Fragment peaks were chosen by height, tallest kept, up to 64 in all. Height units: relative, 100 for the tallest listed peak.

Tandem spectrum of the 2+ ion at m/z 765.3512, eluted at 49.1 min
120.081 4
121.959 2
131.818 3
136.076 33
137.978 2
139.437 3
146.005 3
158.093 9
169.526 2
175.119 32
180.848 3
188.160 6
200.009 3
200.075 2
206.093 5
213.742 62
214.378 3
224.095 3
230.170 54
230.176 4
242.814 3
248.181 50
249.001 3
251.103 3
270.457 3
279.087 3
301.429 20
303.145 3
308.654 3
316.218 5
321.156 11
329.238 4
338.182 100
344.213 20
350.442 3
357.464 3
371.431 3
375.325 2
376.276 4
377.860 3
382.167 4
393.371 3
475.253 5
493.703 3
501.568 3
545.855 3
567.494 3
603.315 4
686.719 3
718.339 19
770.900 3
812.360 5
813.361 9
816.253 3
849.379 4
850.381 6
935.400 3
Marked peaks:
175.119: y1 +R
338.182: y2 +Y
812.360: y6
344.213: b1 +(+229.16)-N
475.253: b2 +M
603.315: b3 +Q
718.339: b4 +D
849.379: b5 +M
158.093: y1-NH3
321.156: y2-NH3
316.218: a1
136.076: immonium Y
230.170: whole tag
Potential peptides:
* (+229.16)-NMQDMVEDYR, probability 99%
Modifications: a TMT 6/10/11-plex tag on the N-terminus
Precursor mass error: +1.7 ppm
Backbone bonds with an ion: 7 of 9
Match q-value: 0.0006
Neutral mass: 1528.688 Da
Stretches of unproven order: V6-D8

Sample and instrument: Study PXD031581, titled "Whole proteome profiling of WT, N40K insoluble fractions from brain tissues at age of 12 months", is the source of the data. Source species: Mus musculus. The sample: run type: fraction series; material: hippocampus; time: 12 months of age; extract: RIPA-insoluble fraction (8 M urea, 2% SDS); tmt mix: wild type and N40K transgenic; fraction: 28. Proteins were cut into peptides with trypsin. The mass spectrometer used was Q Exactive HF, with HCD as the fragmentation method.